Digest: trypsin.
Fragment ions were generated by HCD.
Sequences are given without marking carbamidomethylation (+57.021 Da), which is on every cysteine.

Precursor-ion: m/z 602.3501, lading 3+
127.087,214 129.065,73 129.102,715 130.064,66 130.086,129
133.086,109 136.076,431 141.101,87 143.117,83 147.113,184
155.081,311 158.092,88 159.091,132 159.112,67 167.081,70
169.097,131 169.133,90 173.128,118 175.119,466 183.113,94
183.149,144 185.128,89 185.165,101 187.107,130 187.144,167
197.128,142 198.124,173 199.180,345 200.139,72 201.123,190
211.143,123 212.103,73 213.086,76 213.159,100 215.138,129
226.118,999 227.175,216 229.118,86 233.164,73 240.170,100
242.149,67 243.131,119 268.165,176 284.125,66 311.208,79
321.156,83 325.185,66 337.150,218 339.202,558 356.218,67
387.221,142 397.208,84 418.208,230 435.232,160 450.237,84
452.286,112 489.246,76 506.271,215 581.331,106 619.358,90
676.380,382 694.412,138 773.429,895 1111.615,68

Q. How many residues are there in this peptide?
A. Number of residues: 16.

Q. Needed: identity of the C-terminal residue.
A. R (arginine).

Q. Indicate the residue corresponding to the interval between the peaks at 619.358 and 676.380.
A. They sit 57.022 apart, and that matches glycine (G) (residue mass 57.021).

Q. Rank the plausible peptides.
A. LLEPQLPQLPGIAPYR
Estimated probability: 99%

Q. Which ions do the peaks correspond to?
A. 175.119 y1; 435.232 y3; 506.271 y4; 619.358 y5; 676.380 y6; 773.429 y7; 387.221 y7 2+; 1111.615 y10; 227.175 b2; 356.218 b3; 581.331 b5; 694.412 b6; 158.092 y1-NH3; 321.156 y2-NH3; 418.208 y3-NH3; 489.246 y4-NH3; 199.180 a2; 242.149 int. GIA; 268.165 int. LPG; 339.202 int. PQL; 452.286 int. LPQL; 136.076 imm Y

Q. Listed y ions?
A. y1, y3, y4, y5, y6, y7 and y10.